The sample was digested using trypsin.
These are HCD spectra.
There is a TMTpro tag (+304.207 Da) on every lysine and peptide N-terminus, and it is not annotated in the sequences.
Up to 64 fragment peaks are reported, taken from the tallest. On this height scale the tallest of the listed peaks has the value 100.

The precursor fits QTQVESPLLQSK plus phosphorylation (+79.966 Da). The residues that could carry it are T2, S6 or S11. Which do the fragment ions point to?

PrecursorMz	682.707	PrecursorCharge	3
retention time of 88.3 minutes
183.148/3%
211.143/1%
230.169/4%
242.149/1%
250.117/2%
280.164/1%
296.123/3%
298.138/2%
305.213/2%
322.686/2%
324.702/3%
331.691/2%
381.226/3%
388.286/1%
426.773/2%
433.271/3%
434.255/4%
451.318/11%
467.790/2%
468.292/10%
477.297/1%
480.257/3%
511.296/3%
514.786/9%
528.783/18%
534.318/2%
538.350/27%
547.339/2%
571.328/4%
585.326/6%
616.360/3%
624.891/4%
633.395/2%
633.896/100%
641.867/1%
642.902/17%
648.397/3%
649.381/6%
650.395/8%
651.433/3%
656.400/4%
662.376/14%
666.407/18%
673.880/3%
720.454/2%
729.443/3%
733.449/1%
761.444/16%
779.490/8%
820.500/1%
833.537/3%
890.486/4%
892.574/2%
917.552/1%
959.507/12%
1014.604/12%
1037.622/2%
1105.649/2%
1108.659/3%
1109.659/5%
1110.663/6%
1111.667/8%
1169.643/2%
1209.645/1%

The modification is placed on S6, which gives QTQVES[+79.9663]PLLQSK. There is a fit between b3 at 662.376, b4 at 761.444 and b5 at 890.486 and S6, and none between b3 at 662.376, b4 at 761.444 and b5 at 890.486 and T2. Fits S6, not S11: y2 at 538.350, y3 at 666.407 and y4 at 779.490.

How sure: confident, 99%
Labelled peaks: 305.213: tag ion, 324.702: y3-H2O²⁺, 433.271: b1, 451.318: y1, 534.318: b2, 538.350: y2, 648.397: y3-H2O, 649.381: y3-NH3, 662.376: b3, 666.407: y3, 733.449: a4, 761.444: b4, 779.490: y4, 890.486: b5, 892.574: y5, 959.507: b6-H3PO4, 1169.643: b8-H3PO4